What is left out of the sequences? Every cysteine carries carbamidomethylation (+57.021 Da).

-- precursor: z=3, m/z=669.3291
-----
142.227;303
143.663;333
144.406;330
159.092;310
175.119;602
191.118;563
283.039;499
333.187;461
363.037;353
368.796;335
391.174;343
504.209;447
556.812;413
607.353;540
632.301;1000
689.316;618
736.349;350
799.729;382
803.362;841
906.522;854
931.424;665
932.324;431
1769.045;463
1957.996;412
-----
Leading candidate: AFNTLSAWALQNGPSDASR [0.90]
Modifications: none | Elemental formula: C87H132N26O29 | Error: +0.1 ppm | Share of listed intensity explained: 43% | Bond coverage: 6 of 18 | Source protein: STEAP family member 4 (STEAP4, A0A671TTR3) | Position in protein: 146-164 | Taxon: Sparus aurata | Neutral mass: 2004.965 Da
Fragment matches:
ion	m/z
y1 +R	175.119
y3 +AS	333.187
y6 +PSD	632.301
y7 +G	689.316
y8 +N	803.362
y9 +Q	931.424
a2	191.118
imm. W	159.092

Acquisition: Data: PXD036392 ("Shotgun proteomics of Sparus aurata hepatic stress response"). Species sampled: Sparus aurata. Proteolytic enzyme: trypsin. Acquisition was done on Q Exactive.